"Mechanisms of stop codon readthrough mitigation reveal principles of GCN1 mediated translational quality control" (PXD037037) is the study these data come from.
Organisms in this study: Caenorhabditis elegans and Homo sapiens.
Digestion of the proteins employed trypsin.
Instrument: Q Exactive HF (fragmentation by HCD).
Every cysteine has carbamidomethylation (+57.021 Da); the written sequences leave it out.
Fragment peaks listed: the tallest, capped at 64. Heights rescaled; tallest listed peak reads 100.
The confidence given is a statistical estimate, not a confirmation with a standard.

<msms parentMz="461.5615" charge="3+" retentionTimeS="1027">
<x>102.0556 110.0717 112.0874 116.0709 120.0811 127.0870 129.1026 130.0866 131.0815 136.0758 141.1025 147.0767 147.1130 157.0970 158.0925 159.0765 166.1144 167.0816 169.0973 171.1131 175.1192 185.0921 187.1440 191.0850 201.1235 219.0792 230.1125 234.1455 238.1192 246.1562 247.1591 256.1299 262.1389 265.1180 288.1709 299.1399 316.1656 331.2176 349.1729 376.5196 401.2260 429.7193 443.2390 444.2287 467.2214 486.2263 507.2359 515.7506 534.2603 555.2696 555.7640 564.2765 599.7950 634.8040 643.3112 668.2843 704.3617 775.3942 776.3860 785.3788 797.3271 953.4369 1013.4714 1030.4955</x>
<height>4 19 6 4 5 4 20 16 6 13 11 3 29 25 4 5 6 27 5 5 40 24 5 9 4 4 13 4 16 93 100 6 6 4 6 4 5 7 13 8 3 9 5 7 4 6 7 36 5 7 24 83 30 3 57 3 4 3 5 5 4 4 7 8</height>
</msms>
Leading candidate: PSAPPTNEEERR - confident, 99%
Mods: none; Chemical formula: C56H91N19O22; Theoretical neutral mass: 1381.6586 Da; Bond coverage: 7 of 11; From protein: NADH dehydrogenase [ubiquinone] 1 beta subcomplex subunit 8, mitochondrial (ndub-8, Q9XWJ5); Residues: 56-67; Taxon: Caenorhabditis elegans; Precursor neutral mass: 1381.663 Da; Order not shown by the fragments: T6-E10
Matched peaks: 175.1192 [y1]; 331.2176 [y2]; 166.1144 [y2²⁺]; 467.2214 [y7²⁺]; 1030.4955 [y8]; 515.7506 [y8²⁺]; 564.2765 [y9²⁺]; 376.5196 [y9³⁺]; 599.7950 [y10²⁺]; 643.3112 [y11²⁺]; 185.0921 [b2]; 256.1299 [b3]; 158.0925 [y1-NH3]; 443.2390 [y3-NH3]; 1013.4714 [y8-NH3]; 507.2359 [y8-NH3²⁺]; 555.2696 [y9-H2O²⁺]; 555.7640 [y9-NH3²⁺]; 634.8040 [y11-NH3²⁺]; 167.0816 [b2-H2O]; 238.1192 [b3-H2O]; 157.0970 [a2]; 131.0815 [int SA-CO]; 141.1025 [int AP-CO]; 159.0765 [int SA]; 169.0973 [int AP]; 102.0556 [immonium E]; 112.0874 [immonium R-NH3]